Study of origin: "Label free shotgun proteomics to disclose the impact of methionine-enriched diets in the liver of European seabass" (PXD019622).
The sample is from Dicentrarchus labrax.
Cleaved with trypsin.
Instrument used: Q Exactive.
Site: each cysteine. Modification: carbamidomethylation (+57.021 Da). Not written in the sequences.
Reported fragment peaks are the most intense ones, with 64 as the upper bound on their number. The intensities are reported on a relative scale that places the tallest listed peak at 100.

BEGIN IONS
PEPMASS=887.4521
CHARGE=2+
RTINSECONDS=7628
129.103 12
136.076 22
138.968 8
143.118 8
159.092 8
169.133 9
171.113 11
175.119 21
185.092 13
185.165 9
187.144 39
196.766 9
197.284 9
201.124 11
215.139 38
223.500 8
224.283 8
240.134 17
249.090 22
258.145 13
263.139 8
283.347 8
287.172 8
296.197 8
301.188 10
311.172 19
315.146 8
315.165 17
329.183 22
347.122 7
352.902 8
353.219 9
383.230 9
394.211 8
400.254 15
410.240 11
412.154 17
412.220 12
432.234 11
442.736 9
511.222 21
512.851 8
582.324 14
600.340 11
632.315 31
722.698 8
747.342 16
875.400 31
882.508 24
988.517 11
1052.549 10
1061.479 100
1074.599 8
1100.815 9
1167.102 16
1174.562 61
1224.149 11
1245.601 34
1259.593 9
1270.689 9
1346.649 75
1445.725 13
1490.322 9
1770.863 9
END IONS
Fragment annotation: y1 175.119, y3 432.234, y5 632.315, y6 747.342, y7 875.400, y8 1061.479, y9 1174.562, y10 1245.601, y11 1346.649, y12 1445.725, b2 171.113, b3 258.145, b4 329.183, b7 600.340, b3-H2O 240.134, b4-H2O 311.172, b5-H2O 410.240, b7-H2O 582.324, a2 143.118, a4 301.188, int(VT) 201.124, int(WQ) 315.146, int(GSAV) 315.165, imm W 159.092
Hits: {"LGSAVTAIWQDAEWAR": "99%"}
Monoisotopic mass: 1772.8846 Da
Precursor mass error: +2.9 ppm
Matched intensity: 54%
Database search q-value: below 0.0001
From protein: Amine oxidase (A0A8C4EFQ9)
Organism: Dicentrarchus labrax
Measured neutral mass: 1772.890 Da